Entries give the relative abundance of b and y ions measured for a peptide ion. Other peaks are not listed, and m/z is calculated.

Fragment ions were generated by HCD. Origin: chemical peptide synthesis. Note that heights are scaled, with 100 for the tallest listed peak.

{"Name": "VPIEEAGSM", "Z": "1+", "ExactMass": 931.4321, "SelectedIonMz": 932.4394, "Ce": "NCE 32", "peakList": [[150.06, 9, "y1"], [197.13, 90, "b2"], [237.09, 15, "y2"], [294.11, 10, "y3"], [310.21, 31, "b3"], [365.15, 9, "y4"], [439.26, 100, "b4"], [494.19, 7, "y5"], [568.30, 85, "b5"], [623.23, 11, "y6"], [639.33, 52, "b6"], [696.36, 25, "b7"], [783.39, 12, "b8"], [833.37, 36, "y8"]]}

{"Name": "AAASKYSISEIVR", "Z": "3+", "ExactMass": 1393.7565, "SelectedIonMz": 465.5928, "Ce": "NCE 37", "peakList": [[143.08, 44, "b2"], [175.12, 64, "y1"], [214.12, 3, "b3"], [274.19, 19, "y2"], [301.15, 2, "b4"], [387.27, 49, "y3"], [429.25, 2, "b5"], [516.31, 29, "y4"], [547.81, 2, "y9(2+)"], [591.33, 2, "y10(2+)"], [592.31, 4, "b6"], [603.35, 100, "y5"], [679.34, 12, "b7"], [716.43, 20, "y6"], [803.46, 73, "y7"], [966.53, 75, "y8"], [1094.62, 6, "y9"]]}

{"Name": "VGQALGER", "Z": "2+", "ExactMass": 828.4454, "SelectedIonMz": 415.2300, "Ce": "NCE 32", "peakList": [[157.10, 15, "b2"], [175.12, 25, "y1"], [237.64, 4, "y4(2+)"], [285.16, 15, "b3"], [304.16, 4, "y2"], [356.19, 4, "b4"], [361.18, 50, "y3"], [474.27, 47, "y4"], [545.30, 80, "y5"], [655.34, 3, "b7"], [673.36, 22, "y6"], [730.38, 100, "y7"]]}

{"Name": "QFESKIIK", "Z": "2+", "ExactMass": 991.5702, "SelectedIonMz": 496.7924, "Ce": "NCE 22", "peakList": [[147.11, 100, "y1"], [260.20, 43, "y2"], [276.13, 54, "b2"], [294.71, 8, "y5(2+)"], [359.23, 9, "y6(2+)"], [373.28, 17, "y3"], [405.18, 13, "b3"], [423.74, 11, "b7(2+)"], [432.76, 24, "y7(2+)"], [492.21, 2, "b4"], [501.38, 11, "y4"], [588.41, 59, "y5"], [620.30, 4, "b5"], [717.45, 100, "y6"], [733.39, 11, "b6"], [846.47, 30, "b7"], [864.52, 25, "y7"]]}

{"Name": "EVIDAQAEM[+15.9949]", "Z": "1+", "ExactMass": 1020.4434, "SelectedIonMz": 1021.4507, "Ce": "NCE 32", "peakList": [[166.05, 51, "y1"], [229.12, 100, "b2"], [295.10, 28, "y2"], [342.20, 13, "b3"], [366.13, 31, "y3"], [457.23, 29, "b4"], [494.19, 13, "y4"], [528.27, 26, "b5"], [565.23, 6, "y5"], [656.33, 11, "b6"], [680.26, 1, "y6"], [727.36, 12, "b7"], [793.34, 1, "y7"]]}

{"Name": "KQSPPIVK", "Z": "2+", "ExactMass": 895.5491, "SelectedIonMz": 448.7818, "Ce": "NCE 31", "peakList": [[147.11, 61, "y1"], [221.13, 8, "b4(2+)"], [246.18, 36, "y2"], [257.16, 13, "b2"], [269.65, 11, "b5(2+)"], [375.73, 9, "b7(2+)"], [441.25, 27, "b4"], [456.32, 21, "y4"], [553.37, 77, "y5"], [640.40, 100, "y6"], [651.38, 51, "b6"], [750.45, 29, "b7"], [768.46, 39, "y7"]]}

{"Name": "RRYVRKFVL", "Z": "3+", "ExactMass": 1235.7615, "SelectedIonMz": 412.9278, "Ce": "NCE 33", "peakList": [[132.10, 100, "y1"], [157.11, 32, "b2(2+)"], [231.17, 18, "y2"], [238.64, 7, "b3(2+)"], [288.17, 4, "b4(2+)"], [313.21, 7, "b2"], [366.22, 44, "b5(2+)"], [378.24, 4, "y3"], [430.27, 28, "b6(2+)"], [503.81, 60, "b7(2+)"], [506.33, 5, "y4"], [540.84, 4, "y8(2+)"], [553.34, 26, "b8(2+)"], [575.34, 5, "b4"], [662.43, 4, "y5"], [731.44, 4, "b5"], [761.50, 7, "y6"], [924.57, 16, "y7"]]}

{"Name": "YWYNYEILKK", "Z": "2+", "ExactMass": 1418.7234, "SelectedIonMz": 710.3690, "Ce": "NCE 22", "peakList": [[147.11, 12, "y1"], [275.21, 9, "y2"], [350.15, 76, "b2"], [388.29, 7, "y3"], [501.38, 5, "y4"], [513.21, 7, "b3"], [535.80, 10, "y8(2+)"], [627.26, 4, "b4"], [628.84, 30, "y9(2+)"], [630.42, 7, "y5"], [790.32, 2, "b5"], [793.48, 10, "y6"], [907.52, 27, "y7"], [919.36, 2, "b6"], [1032.45, 4, "b7"], [1070.59, 100, "y8"], [1145.53, 4, "b8"], [1256.67, 3, "y9"], [1273.63, 3, "b9"]]}

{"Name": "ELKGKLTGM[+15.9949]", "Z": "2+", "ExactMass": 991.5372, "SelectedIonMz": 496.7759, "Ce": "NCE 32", "peakList": [[166.05, 71, "y1"], [223.07, 53, "y2"], [243.13, 7, "b2"], [324.12, 28, "y3"], [371.23, 3, "b3"], [375.71, 52, "y7(2+)"], [414.25, 7, "b8(2+)"], [428.25, 4, "b4"], [432.25, 25, "y8(2+)"], [437.21, 10, "y4"], [556.35, 2, "b5"], [565.30, 7, "y5"], [622.32, 100, "y6"], [669.43, 6, "b6"], [750.42, 54, "y7"], [770.48, 3, "b7"], [827.50, 7, "b8"], [863.50, 2, "y8"]]}

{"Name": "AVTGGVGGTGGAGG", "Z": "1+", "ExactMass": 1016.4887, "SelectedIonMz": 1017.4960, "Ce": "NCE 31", "peakList": [[133.06, 3, "y2"], [171.11, 6, "b2"], [204.10, 5, "y3"], [261.12, 8, "y4"], [318.14, 19, "y5"], [386.20, 80, "b5"], [419.19, 20, "y6"], [476.21, 34, "y7"], [485.27, 34, "b6"], [533.23, 100, "y8"], [542.29, 18, "b7"], [599.31, 15, "b8"], [632.30, 25, "y9"], [689.32, 21, "y10"], [700.36, 16, "b9"], [746.34, 28, "y11"], [814.41, 19, "b11"], [847.39, 33, "y12"], [885.44, 21, "b12"]]}

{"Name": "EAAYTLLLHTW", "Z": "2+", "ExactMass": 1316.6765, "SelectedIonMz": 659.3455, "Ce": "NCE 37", "peakList": [[201.09, 91, "b2"], [205.10, 41, "y1"], [272.12, 47, "b3"], [306.14, 41, "y2"], [443.20, 100, "y3"], [556.29, 21, "y4"], [669.37, 32, "y5"], [782.46, 28, "y6"], [883.50, 32, "y7"], [1046.57, 9, "y8"]]}

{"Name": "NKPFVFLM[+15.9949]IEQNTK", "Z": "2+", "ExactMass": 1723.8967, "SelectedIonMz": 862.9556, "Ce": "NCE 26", "peakList": [[147.11, 8, "y1"], [243.15, 46, "b2"], [248.16, 9, "y2"], [362.20, 7, "y3"], [487.27, 3, "b4"], [490.26, 13, "y4"], [586.33, 13, "b5"], [619.30, 11, "y5"], [732.39, 10, "y6"], [733.40, 12, "b6"], [741.89, 100, "y12(2+)"], [789.90, 6, "b13(2+)"], [805.93, 14, "y13(2+)"], [846.49, 4, "b7"], [879.42, 17, "y7"], [992.51, 18, "y8"], [993.52, 10, "b8"], [1106.61, 6, "b9"], [1139.58, 41, "y9"], [1235.65, 6, "b10"], [1238.64, 14, "y10"], [1385.71, 8, "y11"], [1482.77, 92, "y12"]]}